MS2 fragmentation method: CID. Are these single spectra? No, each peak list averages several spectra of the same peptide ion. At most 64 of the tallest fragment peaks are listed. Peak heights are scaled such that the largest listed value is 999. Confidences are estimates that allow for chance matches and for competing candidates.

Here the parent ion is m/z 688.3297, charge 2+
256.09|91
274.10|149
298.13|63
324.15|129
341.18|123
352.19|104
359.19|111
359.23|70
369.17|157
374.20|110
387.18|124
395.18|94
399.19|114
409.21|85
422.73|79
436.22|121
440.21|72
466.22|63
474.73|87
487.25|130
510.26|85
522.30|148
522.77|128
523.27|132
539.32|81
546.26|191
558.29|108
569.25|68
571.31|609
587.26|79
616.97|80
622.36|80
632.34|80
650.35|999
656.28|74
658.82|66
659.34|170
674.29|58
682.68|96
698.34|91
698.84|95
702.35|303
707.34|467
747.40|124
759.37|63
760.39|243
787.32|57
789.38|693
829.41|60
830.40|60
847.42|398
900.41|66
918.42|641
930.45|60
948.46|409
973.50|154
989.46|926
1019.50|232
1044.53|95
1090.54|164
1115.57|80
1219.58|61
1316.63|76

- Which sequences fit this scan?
  #1 ADSIAESMPDALR (confidence 99%)

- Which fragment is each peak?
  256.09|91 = b3-H2O
274.10|149 = b3
298.13|63 = unassigned
324.15|129 = unassigned
341.18|123 = unassigned
352.19|104 = unassigned
359.19|111 = a4
359.23|70 = y3
369.17|157 = b4-H2O
374.20|110 = unassigned
387.18|124 = b4
395.18|94 = unassigned
399.19|114 = unassigned
409.21|85 = unassigned
422.73|79 = unassigned
436.22|121 = unassigned
440.21|72 = b5-H2O
466.22|63 = unassigned
474.73|87 = unassigned
487.25|130 = unassigned
510.26|85 = unassigned
522.30|148 = unassigned
522.77|128 = unassigned
523.27|132 = unassigned
539.32|81 = unassigned
546.26|191 = unassigned
558.29|108 = unassigned
569.25|68 = b6-H2O
571.31|609 = y5
587.26|79 = b6
616.97|80 = unassigned
622.36|80 = unassigned
632.34|80 = unassigned
650.35|999 = unassigned
656.28|74 = b7-H2O
658.82|66 = unassigned
659.34|170 = unassigned
674.29|58 = b7
682.68|96 = unassigned
698.34|91 = unassigned
698.84|95 = unassigned
702.35|303 = y6
707.34|467 = unassigned
747.40|124 = unassigned
759.37|63 = unassigned
760.39|243 = unassigned
787.32|57 = b8-H2O
789.38|693 = y7
829.41|60 = unassigned
830.40|60 = unassigned
847.42|398 = unassigned
900.41|66 = y8-H2O
918.42|641 = y8
930.45|60 = unassigned
948.46|409 = unassigned
973.50|154 = unassigned
989.46|926 = y9
1019.50|232 = unassigned
1044.53|95 = unassigned
1090.54|164 = unassigned
1115.57|80 = unassigned
1219.58|61 = unassigned
1316.63|76 = unassigned

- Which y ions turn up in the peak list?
  y3, y5, y6, y7, y8 and y9.

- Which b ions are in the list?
  b3, b4, b6 and b7.